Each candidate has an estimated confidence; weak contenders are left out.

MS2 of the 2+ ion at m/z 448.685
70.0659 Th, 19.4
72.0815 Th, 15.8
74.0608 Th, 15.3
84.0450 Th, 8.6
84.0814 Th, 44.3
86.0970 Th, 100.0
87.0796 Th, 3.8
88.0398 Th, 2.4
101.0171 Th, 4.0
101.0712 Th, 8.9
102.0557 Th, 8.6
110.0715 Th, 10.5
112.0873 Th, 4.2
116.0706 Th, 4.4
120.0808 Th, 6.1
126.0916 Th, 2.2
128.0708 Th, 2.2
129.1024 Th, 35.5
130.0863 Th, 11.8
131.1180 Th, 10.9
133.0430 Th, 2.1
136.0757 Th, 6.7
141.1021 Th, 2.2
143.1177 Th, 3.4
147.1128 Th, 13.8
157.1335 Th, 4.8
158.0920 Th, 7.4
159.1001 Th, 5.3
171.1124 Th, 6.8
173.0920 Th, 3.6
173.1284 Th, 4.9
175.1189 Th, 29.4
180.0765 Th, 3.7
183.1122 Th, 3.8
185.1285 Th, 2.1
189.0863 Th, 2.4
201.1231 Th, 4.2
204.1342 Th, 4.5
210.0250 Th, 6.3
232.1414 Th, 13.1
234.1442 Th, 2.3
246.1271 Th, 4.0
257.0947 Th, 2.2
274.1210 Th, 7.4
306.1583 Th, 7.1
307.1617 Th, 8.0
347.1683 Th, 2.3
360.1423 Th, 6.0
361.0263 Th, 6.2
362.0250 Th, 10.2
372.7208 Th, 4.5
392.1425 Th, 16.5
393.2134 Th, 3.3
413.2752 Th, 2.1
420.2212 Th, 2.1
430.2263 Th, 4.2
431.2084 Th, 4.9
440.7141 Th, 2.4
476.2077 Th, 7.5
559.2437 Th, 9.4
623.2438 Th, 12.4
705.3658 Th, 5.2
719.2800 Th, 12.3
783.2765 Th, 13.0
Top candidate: IC(cam)M(ox)EDGR
Assignment confidence: 99%
Formula: C33H57N11O14S2 | Calculated monoisotopic mass: 895.3528 Da | Matched intensity: 44% | Bonds covered: 6 of 6 | Source protein: Sushi repeat-containing protein SRPX2 (SRPX2, O60687) | Order not shown by the fragments: none
Peak labels: 84.0450 (immonium E-H2O), 86.0970 (immonium L/I), 88.0398 (immonium D), 102.0557 (immonium E), 112.0873 (immonium R-NH3), 133.0430 (immonium C(cam)), 158.0920 (y(1)-NH3), 175.1189 (y(1)), 232.1414 (y(2)), 246.1271 (a(2)), 274.1210 (b(2)), 347.1683 (y(3)), 360.1423 (y(6)-CH4SO^2), 392.1425 (y(6)^2), 476.2077 (y(4)), 559.2437 (y(5)-CH4SO), 623.2438 (y(5)), 719.2800 (y(6)-CH4SO), 783.2765 (y(6))

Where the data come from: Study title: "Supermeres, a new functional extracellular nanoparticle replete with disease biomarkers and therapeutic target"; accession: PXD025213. Taxonomy: Homo sapiens. The digest was prepared with trypsin. Measured on Q Exactive Plus (HCD).